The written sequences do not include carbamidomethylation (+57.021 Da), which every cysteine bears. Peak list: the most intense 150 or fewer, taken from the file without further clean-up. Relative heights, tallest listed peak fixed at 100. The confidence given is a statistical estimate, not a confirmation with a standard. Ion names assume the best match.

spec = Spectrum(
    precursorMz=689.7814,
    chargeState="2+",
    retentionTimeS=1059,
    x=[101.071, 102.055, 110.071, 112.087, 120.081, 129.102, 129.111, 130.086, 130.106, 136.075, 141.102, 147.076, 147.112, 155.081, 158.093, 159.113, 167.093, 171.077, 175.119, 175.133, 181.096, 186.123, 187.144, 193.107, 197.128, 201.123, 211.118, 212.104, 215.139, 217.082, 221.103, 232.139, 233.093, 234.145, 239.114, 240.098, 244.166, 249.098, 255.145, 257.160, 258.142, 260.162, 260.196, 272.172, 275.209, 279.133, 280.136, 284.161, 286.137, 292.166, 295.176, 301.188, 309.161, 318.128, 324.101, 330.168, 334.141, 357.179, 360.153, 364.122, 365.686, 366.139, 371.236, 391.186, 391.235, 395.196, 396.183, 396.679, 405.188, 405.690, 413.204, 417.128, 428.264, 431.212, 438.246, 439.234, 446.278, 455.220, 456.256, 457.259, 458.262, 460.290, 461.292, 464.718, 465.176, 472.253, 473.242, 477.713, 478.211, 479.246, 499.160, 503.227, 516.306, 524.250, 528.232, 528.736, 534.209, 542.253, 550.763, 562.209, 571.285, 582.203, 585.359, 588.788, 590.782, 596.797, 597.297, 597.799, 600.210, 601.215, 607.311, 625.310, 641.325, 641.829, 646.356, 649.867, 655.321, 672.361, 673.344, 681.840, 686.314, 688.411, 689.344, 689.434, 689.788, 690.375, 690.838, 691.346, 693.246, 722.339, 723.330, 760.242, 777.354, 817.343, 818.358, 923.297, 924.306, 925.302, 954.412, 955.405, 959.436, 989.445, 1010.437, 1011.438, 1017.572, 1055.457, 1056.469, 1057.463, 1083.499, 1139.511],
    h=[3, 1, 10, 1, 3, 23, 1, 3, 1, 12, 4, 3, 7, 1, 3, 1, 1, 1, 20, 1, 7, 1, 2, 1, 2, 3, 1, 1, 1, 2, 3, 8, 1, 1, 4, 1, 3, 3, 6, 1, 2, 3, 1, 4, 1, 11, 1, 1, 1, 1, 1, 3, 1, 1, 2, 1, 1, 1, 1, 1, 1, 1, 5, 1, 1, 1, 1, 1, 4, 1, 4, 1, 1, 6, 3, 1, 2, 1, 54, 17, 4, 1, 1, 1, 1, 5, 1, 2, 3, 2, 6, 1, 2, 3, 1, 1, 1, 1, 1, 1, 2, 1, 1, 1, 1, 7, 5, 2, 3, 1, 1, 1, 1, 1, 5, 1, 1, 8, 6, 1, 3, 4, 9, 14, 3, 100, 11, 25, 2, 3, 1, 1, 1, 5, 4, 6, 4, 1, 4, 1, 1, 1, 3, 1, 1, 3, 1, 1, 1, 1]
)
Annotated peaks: 110.071 is Imm-H, 112.087 is Imm-R-NH3, 136.075 is Imm-Y, 158.093 is y1-NH3+, 175.119 is y1+, 255.145 is y2-NH3+, 272.172 is y2+, 324.101 is b2+, 438.246 is y4-H2O+, 439.234 is y4-NH3+, 456.256 is y4+, 457.259 is y4+ M+1, 458.262 is y4+ M+2, 477.713 is y8++, 499.160 is internal-HMDD, 528.232 is y9++, 528.736 is y9++ M+1, 534.209 is a4+, 562.209 is b4+, 571.285 is y5+, 686.314 is y6+, 693.246 is b5+, 817.343 is y7+, 923.297 is b7+, 924.306 is b7+ M+1, 925.302 is b7+ M+2, 954.412 is y8+, 1055.457 is y9+, 1056.469 is y9+ M+1, 1057.463 is y9+ M+2
Peptide call: YCTHMDDPSPR 0.99
Chemical formula: C56H83N17O20S2; Precursor error: +3.0 ppm; Explained intensity: 30%; Organism: Homo sapiens; Residues the ladder does not order: Y1-C2, P8-S9

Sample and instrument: Sample organism: Homo sapiens. The sample: run type: fraction series; strain: MHCC97H; material: cells; health: hepatocellular carcinoma; method: Q Exactive, data-dependent LC-MS/MS. Fragmentation | HCD.